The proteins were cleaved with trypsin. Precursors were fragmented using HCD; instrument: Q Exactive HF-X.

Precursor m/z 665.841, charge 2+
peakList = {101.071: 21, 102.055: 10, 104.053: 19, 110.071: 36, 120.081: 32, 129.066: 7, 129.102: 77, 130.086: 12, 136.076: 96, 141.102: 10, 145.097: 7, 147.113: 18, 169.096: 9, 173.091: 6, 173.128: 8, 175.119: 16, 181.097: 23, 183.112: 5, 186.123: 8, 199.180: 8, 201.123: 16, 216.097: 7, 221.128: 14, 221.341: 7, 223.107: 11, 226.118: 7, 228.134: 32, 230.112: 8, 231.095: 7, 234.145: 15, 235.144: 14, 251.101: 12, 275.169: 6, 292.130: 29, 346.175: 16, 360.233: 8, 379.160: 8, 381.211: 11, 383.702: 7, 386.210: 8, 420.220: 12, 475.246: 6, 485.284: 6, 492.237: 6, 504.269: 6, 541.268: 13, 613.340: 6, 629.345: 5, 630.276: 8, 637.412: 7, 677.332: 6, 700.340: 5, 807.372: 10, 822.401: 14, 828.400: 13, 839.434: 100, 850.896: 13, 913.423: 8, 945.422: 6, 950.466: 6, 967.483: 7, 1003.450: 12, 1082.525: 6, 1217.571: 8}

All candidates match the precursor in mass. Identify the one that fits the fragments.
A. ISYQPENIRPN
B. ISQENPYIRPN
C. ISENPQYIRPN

ISYQPENIRPN, listed as A.

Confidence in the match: 99%
Fragment matches:
- 101.071: Imm-Q
- 102.055: Imm-E
- 136.076: Imm-Y
- 173.128: a2+
- 183.112: b2-H2O+
- 201.123: b2+
- 230.112: y2+
- 346.175: b3-H2O+
- 379.160: internal SYQ
- 386.210: y3+
- 420.220: y7++
- 475.246: y8-H2O++
- 492.237: b4+
- 613.340: y5+
- 700.340: b6-H2O+
- 822.401: y7-NH3+
- 839.434: y7+
- 950.466: y8-NH3+
- 967.483: y8+
- 1217.571: y10+